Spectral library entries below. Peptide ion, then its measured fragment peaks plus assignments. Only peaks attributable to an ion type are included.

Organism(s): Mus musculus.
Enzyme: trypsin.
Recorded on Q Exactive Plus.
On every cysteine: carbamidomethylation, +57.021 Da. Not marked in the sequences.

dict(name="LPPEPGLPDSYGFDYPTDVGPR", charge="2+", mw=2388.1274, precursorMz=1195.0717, m_z=[183.149,211.144,227.102,268.165,324.154,329.194,428.260,591.315,676.399,704.398,741.390,843.377,904.447,976.955,1138.536,1386.642,1473.645,1685.744,1952.910,2179.006], height=[0.17,0.28,0.07,0.07,0.45,0.09,0.63,0.13,0.11,0.12,0.16,0.11,0.64,0.26,1.00,0.10,0.42,0.71,0.60,0.45], ann=["a2","b2","internal PE","internal PGL","internal PPE","y3","y4","b6","a7","b7","y7","y15++","y8","y18++","y21++","y12","y13","y15","y18","y20"])
Estimated probability: 99%

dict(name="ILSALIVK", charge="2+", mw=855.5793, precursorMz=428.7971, m_z=[60.045,72.081,84.081,86.097,129.102,130.086,147.112,199.180,227.175,246.180,272.160,357.248,359.262,385.244,472.347,498.324,543.386,630.416,743.499], height=[0.02,0.09,0.06,1.00,0.07,0.01,0.05,0.23,0.06,0.06,0.13,0.03,0.03,0.09,0.01,0.01,0.01,0.14,0.04], ann=["S immonium","V immonium","K-NH3 immonium","L/I immonium","y1-H2O","y1-NH3","y1","a2","b2","y2","internal LSA","a4","y3","b4","y4","b5","y5","y6","y7"])
Estimated probability: 99%

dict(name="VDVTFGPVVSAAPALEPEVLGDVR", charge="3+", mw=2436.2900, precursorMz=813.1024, m_z=[169.097,175.119,185.129,199.107,201.124,215.103,215.139,227.103,243.134,274.187,282.182,296.196,314.171,326.171,383.228,397.210,411.225,442.747,446.236,559.321,647.846,658.385,787.436,797.408,815.434,884.482,983.516,1013.519,1126.604,1143.607,1294.697], height=[0.28,0.15,0.04,0.05,0.06,0.05,0.25,0.12,0.11,0.64,0.16,0.06,0.05,0.13,0.04,0.05,0.14,0.14,0.15,0.09,0.04,0.17,0.06,0.05,0.09,1.00,0.04,0.23,0.06,0.05,0.40], ann=["internal AP","y1","internal AL","internal EP-CO","internal VT","b2","internal LE-CO","internal EP","internal LE","y2","internal PAL","internal PVV","b3","internal PEV","internal PVVS","b4-H2O","internal PALE","y8++","y4","y5","y12++","y6","y7","b8-H2O","b8","y8","b10-H2O","y9","y10","b12","y12"])
Estimated probability: 99%